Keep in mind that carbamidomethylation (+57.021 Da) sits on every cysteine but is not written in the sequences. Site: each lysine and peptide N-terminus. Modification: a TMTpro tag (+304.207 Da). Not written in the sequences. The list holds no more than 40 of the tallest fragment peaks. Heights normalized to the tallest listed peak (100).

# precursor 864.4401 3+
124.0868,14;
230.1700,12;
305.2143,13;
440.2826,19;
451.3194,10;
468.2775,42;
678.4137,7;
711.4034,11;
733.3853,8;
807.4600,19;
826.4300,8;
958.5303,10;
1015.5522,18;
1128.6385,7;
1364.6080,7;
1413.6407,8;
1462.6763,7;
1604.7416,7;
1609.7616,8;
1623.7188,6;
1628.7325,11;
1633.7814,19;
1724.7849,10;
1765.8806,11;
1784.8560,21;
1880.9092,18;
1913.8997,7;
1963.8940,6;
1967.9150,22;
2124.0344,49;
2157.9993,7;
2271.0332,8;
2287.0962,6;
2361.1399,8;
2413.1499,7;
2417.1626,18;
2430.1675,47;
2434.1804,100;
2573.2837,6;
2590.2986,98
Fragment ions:
m/z 451.3194: y1
m/z 711.4034: y3
m/z 826.4300: y4
m/z 1364.6080: y8
m/z 1784.8560: y12
m/z 1913.8997: y13
m/z 2124.0344: y15
m/z 468.2775: b1
m/z 678.4137: b3
m/z 807.4600: b4
m/z 1765.8806: b12
m/z 1880.9092: b13
m/z 440.2826: a1
m/z 305.2143: whole tag
Best match: YPIEHGIITNWDDMEK with a sodium ion in place of a proton (+21.982 Da); the site is not settled
ID confidence: 40%
Neutral mass: 2590.298 Da

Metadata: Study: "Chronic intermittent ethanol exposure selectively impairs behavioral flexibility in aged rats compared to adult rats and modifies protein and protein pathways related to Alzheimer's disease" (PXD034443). This sample is of Rattus norvegicus origin. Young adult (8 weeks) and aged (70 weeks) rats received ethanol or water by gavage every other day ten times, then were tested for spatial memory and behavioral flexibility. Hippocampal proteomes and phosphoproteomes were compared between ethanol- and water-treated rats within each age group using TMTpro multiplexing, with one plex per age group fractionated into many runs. Sample conditions: material: hippocampus; time: young adult (8 weeks old at start); tmt mix: ethanol gavage and water gavage rats; fraction: 24. Proteins were subjected to digestion with trypsin. Mass spectrometer: Q Exactive HF.